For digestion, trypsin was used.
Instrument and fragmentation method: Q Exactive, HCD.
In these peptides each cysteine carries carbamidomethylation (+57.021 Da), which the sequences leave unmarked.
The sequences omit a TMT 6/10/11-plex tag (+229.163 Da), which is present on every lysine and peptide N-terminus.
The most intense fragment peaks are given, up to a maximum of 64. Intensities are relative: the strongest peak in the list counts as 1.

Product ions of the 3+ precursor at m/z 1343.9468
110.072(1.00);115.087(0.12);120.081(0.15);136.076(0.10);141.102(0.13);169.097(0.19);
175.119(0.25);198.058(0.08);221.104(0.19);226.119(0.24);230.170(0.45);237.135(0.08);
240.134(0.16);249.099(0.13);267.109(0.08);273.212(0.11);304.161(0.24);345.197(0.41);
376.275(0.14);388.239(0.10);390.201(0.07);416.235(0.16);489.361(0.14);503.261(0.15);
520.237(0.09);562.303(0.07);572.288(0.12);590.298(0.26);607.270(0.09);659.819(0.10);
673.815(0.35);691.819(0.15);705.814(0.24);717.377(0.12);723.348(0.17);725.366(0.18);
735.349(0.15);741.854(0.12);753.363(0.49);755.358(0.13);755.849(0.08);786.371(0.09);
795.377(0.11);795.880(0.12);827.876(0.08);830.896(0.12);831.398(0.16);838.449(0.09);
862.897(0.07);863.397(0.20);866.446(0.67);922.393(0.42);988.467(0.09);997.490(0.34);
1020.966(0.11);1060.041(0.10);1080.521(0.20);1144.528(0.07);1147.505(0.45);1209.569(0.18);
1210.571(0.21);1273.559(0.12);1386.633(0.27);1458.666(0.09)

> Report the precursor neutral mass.
From (m/z − 1.00728) × 3 we get 4028.819 Da.

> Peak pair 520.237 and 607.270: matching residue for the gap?
Gap: 87.033 | Match: serine (S) | Residue mass: 87.032

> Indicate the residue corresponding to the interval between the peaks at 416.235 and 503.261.
Spacing 87.026 -> serine (S), residue mass 87.032.

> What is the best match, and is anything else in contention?
DASSYLMM[+15.9949]EHVSGALSDLSFGEAPAAPQPSMSSEER
P(correct): 98%

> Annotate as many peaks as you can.
| m/z | ion |
|---|---|
| 110.072 | imm H |
| 866.446 | b6 |
| 753.363 | b5 |
| 1147.505 | y10 |
| 230.170 | whole tag |
| 922.393 | y8 |
| 345.197 | b1 |
| 997.490 | b7 |
| 1386.633 | y13 |
| 590.298 | b4 |
| 175.119 | y1 |
| 304.161 | y2 |
| 226.119 | int PQ |
| 705.814 | b10^2 |
| 1210.571 | b9-CH4SO 13C |
| 1080.521 | b8-CH4SO |
| 169.097 | int AP |
| 725.366 | a5 |
| 1209.569 | b9-CH4SO |
| 416.235 | b2 |
| 240.134 | int APA |
| 735.349 | b5-H2O |
| 120.081 | imm F |
| 503.261 | b3 |
| 141.102 | int AP-CO |
| 249.099 | int EH-H2O |
| 755.358 | b11^2 |
| 1273.559 | b9 |
| 572.288 | b4-H2O |
| 136.076 | imm Y |
| 388.239 | a2 |
| 838.449 | a6 |
| 607.270 | y5 |
| 520.237 | y4 |
| 267.109 | int EH |
| 237.135 | int HV |
| 562.303 | a4 |
| 1144.528 | b8 |
| 862.897 | b14^2 |

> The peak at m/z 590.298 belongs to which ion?
The peak at m/z 590.298 comes from b4, that is, the first 4 residues (DASS), charge 1+.

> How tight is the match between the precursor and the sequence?
The m/z calculates to 1343.9500, so the error is -2.4 ppm.

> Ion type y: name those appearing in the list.
y1, y2, y4, y5, y8, y10 and y13.

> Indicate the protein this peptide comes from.
Glycogenin-1 (Gyg1, Q9R062), residues 269 to 304.